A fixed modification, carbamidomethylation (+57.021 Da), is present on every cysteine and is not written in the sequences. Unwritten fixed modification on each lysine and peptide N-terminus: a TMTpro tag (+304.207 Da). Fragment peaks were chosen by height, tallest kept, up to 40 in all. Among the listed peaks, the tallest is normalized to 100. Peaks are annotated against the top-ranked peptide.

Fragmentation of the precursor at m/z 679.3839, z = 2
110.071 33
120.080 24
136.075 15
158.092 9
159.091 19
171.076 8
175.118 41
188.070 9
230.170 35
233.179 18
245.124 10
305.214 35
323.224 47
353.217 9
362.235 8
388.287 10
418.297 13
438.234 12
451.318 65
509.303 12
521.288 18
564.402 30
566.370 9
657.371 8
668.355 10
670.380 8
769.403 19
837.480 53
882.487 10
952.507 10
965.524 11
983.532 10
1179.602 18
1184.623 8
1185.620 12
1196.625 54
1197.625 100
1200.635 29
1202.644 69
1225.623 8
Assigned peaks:
imm F 120.08
y1-17 158.09
y1 175.12
y2-17 245.12
intact tag 305.21
b2 521.29
b3 668.36
precursor-18^2+ 670.38
b4 769.40
y7 837.48
b5 882.49
y8 952.51
b6-18 965.52
b6 983.53
Candidate peptides:
1) TDFTLTISR - 99%
Modifications: only the fixed ones | Chemical formula: C54[13C]7H101N13[15N]2O19 | Error: -3.0 ppm | Matched intensity: 29% | Bonds covered: 7 of 8 | Observed mass: 1356.753 Da | Residues whose order the peaks leave open: I7-S8

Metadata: The sample material stems from Homo sapiens. The proteins were cleaved with trypsin. Which instrument and fragmentation? Orbitrap Exploris 480 and HCD.